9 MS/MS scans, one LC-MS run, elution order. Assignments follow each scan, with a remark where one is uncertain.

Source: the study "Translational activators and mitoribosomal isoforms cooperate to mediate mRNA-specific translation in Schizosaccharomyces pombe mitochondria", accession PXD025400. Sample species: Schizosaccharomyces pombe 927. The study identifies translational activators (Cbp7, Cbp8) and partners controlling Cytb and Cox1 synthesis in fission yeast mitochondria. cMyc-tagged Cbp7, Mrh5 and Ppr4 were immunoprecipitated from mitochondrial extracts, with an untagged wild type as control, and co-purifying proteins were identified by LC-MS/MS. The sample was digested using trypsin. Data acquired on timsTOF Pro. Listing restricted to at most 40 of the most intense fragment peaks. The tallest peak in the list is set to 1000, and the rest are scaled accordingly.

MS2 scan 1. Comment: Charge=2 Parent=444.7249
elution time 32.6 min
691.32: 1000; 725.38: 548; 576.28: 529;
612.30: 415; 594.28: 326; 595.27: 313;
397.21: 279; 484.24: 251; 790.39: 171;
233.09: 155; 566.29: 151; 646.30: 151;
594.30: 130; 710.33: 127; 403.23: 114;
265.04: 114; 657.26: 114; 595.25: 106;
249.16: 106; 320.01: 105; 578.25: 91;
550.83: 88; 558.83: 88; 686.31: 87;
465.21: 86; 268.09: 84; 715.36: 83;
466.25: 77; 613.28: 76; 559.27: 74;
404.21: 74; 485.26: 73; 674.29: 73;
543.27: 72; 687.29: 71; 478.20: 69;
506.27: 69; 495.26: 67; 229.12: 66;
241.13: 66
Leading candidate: YLQSSYK
Confidence in the match: 90%
PTMs: none
Calculated mass: 887.4389 Da
Backbone bonds with an ion: 4 of 6
Protein: Tripeptidyl-peptidase 2 homolog (tpp2, Q9UT05)
Residues: 1031-1037
Peak assignments:
397.21: y3
484.24: y4
612.30: y5
725.38: y6
594.28: y5-H2O
595.27: y5-NH3
249.16: a2

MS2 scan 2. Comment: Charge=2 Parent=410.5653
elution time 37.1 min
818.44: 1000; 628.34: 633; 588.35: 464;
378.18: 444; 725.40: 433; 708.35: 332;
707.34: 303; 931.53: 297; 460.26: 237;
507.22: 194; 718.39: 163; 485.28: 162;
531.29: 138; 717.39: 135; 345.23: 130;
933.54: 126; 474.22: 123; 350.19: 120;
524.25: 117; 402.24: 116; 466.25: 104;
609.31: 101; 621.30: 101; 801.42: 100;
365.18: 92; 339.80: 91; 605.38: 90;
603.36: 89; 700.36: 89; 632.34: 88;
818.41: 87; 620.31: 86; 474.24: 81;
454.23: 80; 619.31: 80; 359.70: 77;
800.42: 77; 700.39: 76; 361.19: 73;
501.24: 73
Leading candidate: unidentified

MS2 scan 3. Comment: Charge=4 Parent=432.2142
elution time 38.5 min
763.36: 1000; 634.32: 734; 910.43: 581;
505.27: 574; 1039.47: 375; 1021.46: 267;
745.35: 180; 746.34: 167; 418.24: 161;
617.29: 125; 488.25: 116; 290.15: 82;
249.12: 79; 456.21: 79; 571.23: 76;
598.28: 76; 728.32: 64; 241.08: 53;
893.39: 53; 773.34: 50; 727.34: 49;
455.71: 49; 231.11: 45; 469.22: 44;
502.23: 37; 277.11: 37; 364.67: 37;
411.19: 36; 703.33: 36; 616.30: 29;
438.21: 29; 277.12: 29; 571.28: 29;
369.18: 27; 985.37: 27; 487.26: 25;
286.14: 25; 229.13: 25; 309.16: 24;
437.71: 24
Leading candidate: unassigned

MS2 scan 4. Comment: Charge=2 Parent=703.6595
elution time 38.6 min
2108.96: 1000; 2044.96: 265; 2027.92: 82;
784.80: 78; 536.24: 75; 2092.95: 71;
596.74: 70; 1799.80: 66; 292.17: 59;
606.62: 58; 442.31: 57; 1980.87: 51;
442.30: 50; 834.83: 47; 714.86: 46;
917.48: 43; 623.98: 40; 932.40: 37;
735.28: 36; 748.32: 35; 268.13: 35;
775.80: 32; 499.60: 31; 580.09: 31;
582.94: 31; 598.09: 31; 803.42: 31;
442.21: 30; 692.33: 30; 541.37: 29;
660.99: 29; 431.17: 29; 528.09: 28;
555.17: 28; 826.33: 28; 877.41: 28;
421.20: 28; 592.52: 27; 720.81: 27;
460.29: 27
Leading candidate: unassigned

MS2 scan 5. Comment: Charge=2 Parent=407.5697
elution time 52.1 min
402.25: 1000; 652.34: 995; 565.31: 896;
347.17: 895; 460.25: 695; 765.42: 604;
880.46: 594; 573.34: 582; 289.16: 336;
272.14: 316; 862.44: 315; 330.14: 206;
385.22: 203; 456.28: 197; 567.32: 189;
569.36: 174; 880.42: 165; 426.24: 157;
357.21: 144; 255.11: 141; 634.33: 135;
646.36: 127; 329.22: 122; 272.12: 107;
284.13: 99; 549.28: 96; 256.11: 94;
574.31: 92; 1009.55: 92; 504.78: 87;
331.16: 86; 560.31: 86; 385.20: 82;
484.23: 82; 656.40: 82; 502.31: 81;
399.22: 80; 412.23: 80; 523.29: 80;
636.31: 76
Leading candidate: unidentified

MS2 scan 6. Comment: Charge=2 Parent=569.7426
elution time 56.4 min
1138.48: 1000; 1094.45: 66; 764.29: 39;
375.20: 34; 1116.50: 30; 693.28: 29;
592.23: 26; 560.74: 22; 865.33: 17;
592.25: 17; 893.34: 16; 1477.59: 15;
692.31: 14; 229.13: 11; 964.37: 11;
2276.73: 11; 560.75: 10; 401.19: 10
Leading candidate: DQSEDNFGAR
Confidence in the match: 30%
Peak assignments:
893.34: b8
964.37: b9
229.13: y2-NH3
865.33: a8
560.74: precursor-H2O^2+
1138.48: precursor

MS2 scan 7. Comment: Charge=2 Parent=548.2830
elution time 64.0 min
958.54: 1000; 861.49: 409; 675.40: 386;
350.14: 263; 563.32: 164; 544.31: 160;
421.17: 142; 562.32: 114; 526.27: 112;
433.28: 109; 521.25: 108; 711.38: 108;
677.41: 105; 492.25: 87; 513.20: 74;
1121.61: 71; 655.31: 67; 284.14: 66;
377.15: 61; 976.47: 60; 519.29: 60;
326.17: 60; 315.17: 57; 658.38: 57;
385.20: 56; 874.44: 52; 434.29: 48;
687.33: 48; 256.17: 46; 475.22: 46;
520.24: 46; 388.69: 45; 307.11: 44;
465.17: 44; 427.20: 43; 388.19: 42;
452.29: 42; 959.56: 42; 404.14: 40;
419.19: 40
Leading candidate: AADYIKSNTL
Confidence in the match: 60%
Peak assignments:
562.32: y5
675.40: y6
421.17: b4
544.31: y5-H2O
658.38: y6-NH3

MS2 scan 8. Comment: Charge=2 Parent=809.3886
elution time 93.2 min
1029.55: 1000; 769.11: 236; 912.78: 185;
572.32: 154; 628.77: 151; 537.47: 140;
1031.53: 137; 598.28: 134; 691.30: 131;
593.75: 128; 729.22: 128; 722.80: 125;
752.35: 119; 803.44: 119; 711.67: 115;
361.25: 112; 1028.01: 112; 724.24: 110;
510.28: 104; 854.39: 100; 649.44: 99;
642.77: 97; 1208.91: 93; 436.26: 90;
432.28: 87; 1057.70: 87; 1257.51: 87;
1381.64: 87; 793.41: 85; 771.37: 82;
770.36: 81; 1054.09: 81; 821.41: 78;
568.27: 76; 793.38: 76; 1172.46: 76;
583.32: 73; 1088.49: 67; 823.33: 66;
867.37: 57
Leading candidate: not identified

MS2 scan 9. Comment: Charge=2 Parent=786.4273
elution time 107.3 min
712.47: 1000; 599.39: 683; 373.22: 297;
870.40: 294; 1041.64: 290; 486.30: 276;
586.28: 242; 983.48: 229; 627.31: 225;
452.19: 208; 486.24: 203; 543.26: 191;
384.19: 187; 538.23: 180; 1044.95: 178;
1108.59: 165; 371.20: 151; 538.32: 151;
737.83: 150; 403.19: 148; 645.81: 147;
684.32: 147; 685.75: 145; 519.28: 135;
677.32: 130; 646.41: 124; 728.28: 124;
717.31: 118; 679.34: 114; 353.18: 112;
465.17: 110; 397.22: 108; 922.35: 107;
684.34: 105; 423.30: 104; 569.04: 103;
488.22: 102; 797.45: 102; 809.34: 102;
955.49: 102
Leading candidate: no confident match